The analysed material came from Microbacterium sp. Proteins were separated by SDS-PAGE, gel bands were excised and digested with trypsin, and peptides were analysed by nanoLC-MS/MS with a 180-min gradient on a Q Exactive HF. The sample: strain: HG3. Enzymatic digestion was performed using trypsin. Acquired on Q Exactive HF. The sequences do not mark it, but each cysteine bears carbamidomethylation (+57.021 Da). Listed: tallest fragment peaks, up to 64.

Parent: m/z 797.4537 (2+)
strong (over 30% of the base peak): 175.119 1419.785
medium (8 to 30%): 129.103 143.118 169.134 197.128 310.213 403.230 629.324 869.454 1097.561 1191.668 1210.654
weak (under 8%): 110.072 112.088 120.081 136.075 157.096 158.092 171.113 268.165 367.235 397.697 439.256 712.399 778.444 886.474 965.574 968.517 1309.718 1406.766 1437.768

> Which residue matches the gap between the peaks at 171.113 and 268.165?
The interval measures 97.052 and matches proline (P), residue mass 97.053.

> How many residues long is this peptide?
The peptide has 14 residues.

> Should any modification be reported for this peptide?
None.

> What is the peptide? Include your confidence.
- GIPVLEVTRPELDR (prob. 0.99)

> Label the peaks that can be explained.
112.088: imm(R-NH3)
143.118: a2
158.092: y1-NH3
169.134: PV-CO internal
171.113: b2
175.119: y1
197.128: PV internal
268.165: b3
310.213: IPV internal
367.235: b4
403.230: y3
439.256: PVLE internal
629.324: y5
712.399: y12++
869.454: y7-NH3
886.474: y7
965.574: b9
968.517: y8-NH3
1097.561: y9-NH3
1191.668: b11
1210.654: y10-NH3
1309.718: y11-NH3
1406.766: y12-NH3
1419.785: b13

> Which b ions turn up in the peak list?
b2, b3, b4, b9, b11 and b13.

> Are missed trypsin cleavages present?
It has none.

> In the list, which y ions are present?
y1, y3, y5, y7 and y12.